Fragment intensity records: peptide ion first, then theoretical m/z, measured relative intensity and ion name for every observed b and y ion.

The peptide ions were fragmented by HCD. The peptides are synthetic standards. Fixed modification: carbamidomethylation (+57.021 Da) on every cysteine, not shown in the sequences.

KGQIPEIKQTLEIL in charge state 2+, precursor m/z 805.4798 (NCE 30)
1) 132.102 : 4.76 "y(1)"
2) 186.124 : 4.76 "b(2)"
3) 245.186 : 12.70 "y(2)"
4) 314.182 : 12.70 "b(3)"
5) 374.229 : 3.17 "y(3)"
6) 427.266 : 100.00 "b(4)"
7) 511.803 : 4.76 "b(9)^2"
8) 524.319 : 3.17 "b(5)"
9) 562.327 : 9.52 "b(10)^2"
10) 618.869 : 9.52 "b(11)^2"
11) 653.362 : 15.87 "b(6)"
12) 683.390 : 38.09 "b(12)^2"
13) 716.419 : 1.59 "y(6)"
14) 739.932 : 44.43 "b(13)^2"
15) 766.446 : 36.50 "b(7)"
16) 844.514 : 6.35 "y(7)"
17) 894.541 : 11.11 "b(8)"
18) 957.598 : 3.17 "y(8)"
19) 1022.599 : 6.35 "b(9)"
20) 1123.647 : 4.76 "b(10)"
21) 1183.693 : 28.56 "y(10)"
22) 1236.731 : 6.35 "b(11)"
23) 1365.774 : 3.17 "b(12)"

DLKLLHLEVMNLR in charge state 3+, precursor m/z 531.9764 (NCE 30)
1) 175.119 : 8.00 "y(1)"
2) 229.118 : 13.00 "b(2)"
3) 360.724 : 37.01 "b(6)^2"
4) 402.246 : 12.00 "y(3)"
5) 417.266 : 9.00 "b(7)^2"
6) 437.744 : 3.00 "y(7)^2"
7) 470.297 : 7.00 "b(4)"
8) 481.787 : 22.00 "b(8)^2"
9) 506.274 : 37.99 "y(8)^2"
10) 533.286 : 37.01 "y(4)"
11) 562.816 : 24.00 "y(9)^2"
12) 583.381 : 9.00 "b(5)"
13) 619.358 : 50.00 "y(10)^2"
14) 632.355 : 50.00 "y(5)"
15) 683.405 : 100.00 "y(11)^2"
16) 720.440 : 33.01 "b(6)"
17) 761.397 : 77.98 "y(6)"
18) 833.524 : 4.00 "b(7)"
19) 874.482 : 45.00 "y(7)"
20) 1011.540 : 8.00 "y(8)"

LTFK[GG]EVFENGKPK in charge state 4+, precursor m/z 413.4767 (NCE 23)
1) 147.113 : 12.00 "y(1)"
2) 215.139 : 66.02 "b(2)"
3) 244.166 : 18.99 "y(2)"
4) 272.166 : 5.00 "y(5)^2"
5) 302.676 : 23.00 "b(4)^2"
6) 306.840 : 6.00 "y(8)^3"
7) 336.687 : 6.00 "y(6)^2"
8) 367.198 : 15.00 "b(5)^2"
9) 410.222 : 100.00 "y(7)^2"
10) 416.732 : 12.00 "b(6)^2"
11) 429.282 : 18.01 "y(4)"
12) 430.566 : 12.00 "y(10)^3"
13) 459.756 : 34.01 "y(8)^2"
14) 479.589 : 77.98 "y(11)^3"
15) 513.272 : 72.02 "y(12)^3"
16) 524.277 : 27.00 "y(9)^2"
17) 543.325 : 37.99 "y(5)"
18) 604.345 : 5.00 "b(4)"
19) 645.346 : 15.00 "y(10)^2"
20) 672.367 : 29.00 "y(6)"
21) 733.388 : 29.00 "b(5)"
22) 819.436 : 13.00 "y(7)"
23) 832.456 : 5.00 "b(6)"

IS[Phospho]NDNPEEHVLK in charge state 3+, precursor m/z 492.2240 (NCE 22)
1) 147.113 : 34.01 "y(1)"
2) 260.197 : 22.00 "y(2)"
3) 281.090 : 17.00 "b(2)"
4) 313.187 : 9.00 "y(5)^2"
5) 359.265 : 5.00 "y(3)"
6) 426.235 : 100.00 "y(7)^2"
7) 483.256 : 64.99 "y(8)^2"
8) 496.324 : 21.00 "y(4)"
9) 510.160 : 7.00 "b(4)"
10) 540.770 : 15.00 "y(9)^2"
11) 558.703 : 5.00 "b(9)^2"
12) 597.791 : 38.99 "y(10)^2"
13) 608.238 : 12.00 "b(10)^2"
14) 624.203 : 28.00 "b(5)"
15) 625.367 : 56.01 "y(5)"
16) 681.290 : 79.98 "y(11)^2"
17) 754.409 : 12.00 "y(6)"
18) 851.462 : 52.00 "y(7)"
19) 965.505 : 6.00 "y(8)"

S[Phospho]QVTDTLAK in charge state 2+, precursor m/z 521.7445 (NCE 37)
1) 147.113 : 25.00 "y(1)"
2) 218.150 : 37.01 "y(2)"
3) 296.064 : 5.00 "b(2)"
4) 324.682 : 2.00 "y(6)^2"
5) 331.234 : 14.00 "y(3)"
6) 395.133 : 2.00 "b(3)"
7) 432.282 : 28.00 "y(4)"
8) 547.309 : 23.00 "y(5)"
9) 648.356 : 100.00 "y(6)"
10) 747.425 : 56.98 "y(7)"
11) 875.483 : 2.00 "y(8)"

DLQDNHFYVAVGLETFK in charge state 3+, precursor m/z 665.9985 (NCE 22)
1) 147.113 : 1.00 "y(1)"
2) 229.118 : 14.00 "b(2)"
3) 294.181 : 1.00 "y(2)"
4) 357.177 : 4.00 "b(3)"
5) 395.229 : 5.00 "y(3)"
6) 397.226 : 15.00 "y(7)^2"
7) 432.745 : 5.00 "y(8)^2"
8) 482.279 : 4.00 "y(9)^2"
9) 517.222 : 17.00 "b(8)^2"
10) 524.271 : 5.00 "y(4)"
11) 566.757 : 29.00 "b(9)^2"
12) 602.275 : 41.99 "b(10)^2"
13) 637.356 : 13.00 "y(5)"
14) 651.809 : 8.00 "b(11)^2"
15) 680.320 : 6.00 "b(12)^2"
16) 694.377 : 100.00 "y(6)"
17) 705.874 : 1.00 "y(12)^2"
18) 723.306 : 1.00 "b(6)"
19) 736.862 : 1.00 "b(13)^2"
20) 762.896 : 3.00 "y(13)^2"
21) 793.445 : 38.99 "y(7)"
22) 820.409 : 18.01 "y(14)^2"
23) 864.483 : 48.00 "y(8)"
24) 870.374 : 5.00 "b(7)"
25) 884.439 : 43.99 "y(15)^2"
26) 963.551 : 9.00 "y(9)"
27) 1033.437 : 26.00 "b(8)"
28) 1132.506 : 17.00 "b(9)"
29) 1203.543 : 28.00 "b(10)"

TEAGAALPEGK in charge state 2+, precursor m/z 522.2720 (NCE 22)
1) 204.134 : 5.00 "y(2)"
2) 231.098 : 100.00 "b(2)"
3) 302.135 : 24.00 "b(3)"
4) 359.156 : 5.00 "b(4)"
5) 407.227 : 6.00 "y(9)^2"
6) 430.230 : 23.00 "y(4)"
7) 471.748 : 2.00 "y(10)^2"
8) 501.230 : 4.00 "b(6)"
9) 543.314 : 7.00 "y(5)"
10) 614.351 : 13.00 "y(6)"
11) 685.388 : 4.00 "y(7)"
12) 742.409 : 15.00 "y(8)"
13) 813.446 : 39.99 "y(9)"

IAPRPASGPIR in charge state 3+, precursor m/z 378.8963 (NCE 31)
1) 175.119 : 18.99 "y(1)"
2) 185.128 : 8.00 "b(2)"
3) 193.132 : 1.00 "y(3)^2"
4) 288.203 : 3.00 "y(2)"
5) 349.203 : 3.00 "y(7)^2"
6) 385.256 : 3.00 "y(3)"
7) 427.254 : 3.00 "y(8)^2"
8) 442.277 : 3.00 "y(4)"
9) 475.780 : 100.00 "y(9)^2"
10) 511.299 : 22.00 "y(10)^2"
11) 529.309 : 2.00 "y(5)"
12) 600.346 : 1.00 "y(6)"
13) 697.399 : 20.00 "y(7)"

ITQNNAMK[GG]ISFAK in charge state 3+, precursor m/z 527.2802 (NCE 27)
1) 147.113 : 22.00 "y(1)"
2) 183.113 : 3.00 "y(3)^2"
3) 215.139 : 28.00 "b(2)"
4) 218.150 : 15.00 "y(2)"
5) 365.218 : 8.00 "y(3)"
6) 404.240 : 4.00 "y(6)^2"
7) 452.250 : 41.99 "y(4)"
8) 457.241 : 6.00 "b(4)"
9) 469.760 : 11.00 "y(7)^2"
10) 505.279 : 7.00 "y(8)^2"
11) 565.334 : 46.00 "y(5)"
12) 571.283 : 6.00 "b(5)"
13) 619.322 : 17.00 "y(10)^2"
14) 642.321 : 5.00 "b(6)"
15) 683.351 : 26.00 "y(11)^2"
16) 717.364 : 5.00 "b(12)^2"
17) 733.875 : 100.00 "y(12)^2"
18) 807.472 : 30.00 "y(6)"
19) 938.513 : 21.00 "y(7)"
20) 1009.550 : 9.00 "y(8)"
21) 1015.499 : 4.00 "b(8)"
22) 1123.593 : 10.00 "y(9)"
23) 1237.636 : 10.00 "y(10)"

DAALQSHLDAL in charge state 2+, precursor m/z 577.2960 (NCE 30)
1) 132.102 : 38.99 "y(1)"
2) 187.071 : 100.00 "b(2)"
3) 203.139 : 23.00 "y(2)"
4) 258.108 : 95.02 "b(3)"
5) 371.193 : 11.00 "b(4)"
6) 448.745 : 5.00 "y(8)^2"
7) 568.309 : 15.00 "y(5)"
8) 586.283 : 3.00 "b(6)"
9) 655.341 : 25.00 "y(6)"
10) 723.342 : 4.00 "b(7)"
11) 783.400 : 37.99 "y(7)"
12) 836.426 : 21.00 "b(8)"
13) 896.484 : 37.01 "y(8)"
14) 951.453 : 23.00 "b(9)"
15) 967.521 : 25.00 "y(9)"
16) 1022.490 : 18.01 "b(10)"

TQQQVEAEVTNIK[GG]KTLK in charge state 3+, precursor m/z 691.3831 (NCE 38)
1) 147.113 : 48.00 "y(1)"
2) 230.114 : 100.00 "b(2)"
3) 260.197 : 17.00 "y(2)"
4) 358.172 : 24.00 "b(3)"
5) 361.245 : 30.00 "y(3)"
6) 486.231 : 7.00 "b(4)"
7) 489.340 : 43.99 "y(4)"
8) 530.330 : 17.00 "y(8)^2"
9) 579.864 : 14.00 "y(9)^2"
10) 644.385 : 13.00 "y(10)^2"
11) 679.904 : 24.00 "y(11)^2"
12) 731.477 : 66.99 "y(5)"
13) 744.425 : 12.00 "y(12)^2"
14) 785.379 : 6.00 "b(7)"
15) 793.959 : 11.00 "y(13)^2"
16) 844.561 : 22.00 "y(6)"
17) 958.604 : 34.01 "y(7)"
18) 1059.652 : 81.01 "y(8)"
19) 1158.720 : 37.99 "y(9)"
20) 1287.763 : 15.00 "y(10)"
21) 1358.800 : 24.00 "y(11)"
22) 1487.843 : 16.00 "y(12)"
23) 1586.911 : 9.00 "y(13)"